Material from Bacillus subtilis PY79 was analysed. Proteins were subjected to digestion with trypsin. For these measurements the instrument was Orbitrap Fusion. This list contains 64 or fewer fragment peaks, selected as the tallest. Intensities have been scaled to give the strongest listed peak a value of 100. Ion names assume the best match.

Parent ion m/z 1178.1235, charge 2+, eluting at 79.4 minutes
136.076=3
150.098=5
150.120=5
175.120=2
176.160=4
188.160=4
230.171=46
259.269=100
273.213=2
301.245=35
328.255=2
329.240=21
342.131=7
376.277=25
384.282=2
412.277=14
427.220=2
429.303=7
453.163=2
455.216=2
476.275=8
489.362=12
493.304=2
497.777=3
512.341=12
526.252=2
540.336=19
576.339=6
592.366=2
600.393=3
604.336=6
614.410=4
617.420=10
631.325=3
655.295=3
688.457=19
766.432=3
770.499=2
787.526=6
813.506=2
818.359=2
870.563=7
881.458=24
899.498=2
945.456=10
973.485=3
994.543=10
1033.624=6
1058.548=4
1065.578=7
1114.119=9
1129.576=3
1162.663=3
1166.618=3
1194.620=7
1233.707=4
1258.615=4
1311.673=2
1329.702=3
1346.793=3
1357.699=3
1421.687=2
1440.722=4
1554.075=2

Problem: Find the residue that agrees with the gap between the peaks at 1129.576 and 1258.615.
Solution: The interval measures 129.039 and matches glutamate (E), residue mass 129.043.

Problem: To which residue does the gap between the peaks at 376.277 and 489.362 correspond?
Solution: The peaks are 113.085 apart, matching leucine or isoleucine (L/I) with residue mass 113.084.

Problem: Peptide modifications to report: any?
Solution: Yes. What should be reported: a TMT 6/10/11-plex tag on the N-terminus, oxidation on M2, oxidation on M11 and a TMT 6/10/11-plex tag on K16.

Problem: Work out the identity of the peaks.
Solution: y1 = 376.277 | y2 = 489.362 | y3 = 617.420 | y4 = 688.457 | y5 = 787.526 | b1 = 329.240 | b2 = 476.275 | b3 = 604.336 | b6 = 945.456 | b7 = 1058.548 | b8 = 1129.576 | b9 = 1258.615 | b10 = 1421.687 | y3-NH3 = 600.393 | y5-NH3 = 770.499 | y6-CH4SO = 870.563 | y7-CH4SO = 1033.624 | y8-CH4SO = 1162.663 | y9-CH4SO = 1233.707 | y10-CH4SO = 1346.793 | b2-CH4SO = 412.277 | b3-CH4SO = 540.336 | b5-CH4SO = 766.432 | b6-CH4SO = 881.458 | b7-CH4SO = 994.543 | b8-CH4SO = 1065.578 | b9-CH4SO = 1194.620 | a1 = 301.245 | a3 = 576.339 | PED internal = 342.131 | PEDL internal = 455.216 | PEDLA internal = 526.252 | PEDLAE internal = 655.295 | imm Y = 136.076 | tag ion = 230.171

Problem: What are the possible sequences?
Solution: [+229.1629]-VM[+15.9949]QPEDLAEYM[+15.9949]VAQLK[+229.1629], very strong, 99%

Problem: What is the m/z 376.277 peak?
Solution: At m/z 376.277 the ion is y1, which denotes the last residue (K), charge 1+.

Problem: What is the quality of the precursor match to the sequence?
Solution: The calculated m/z comes out at 1178.1207, for an error of +2.4 ppm.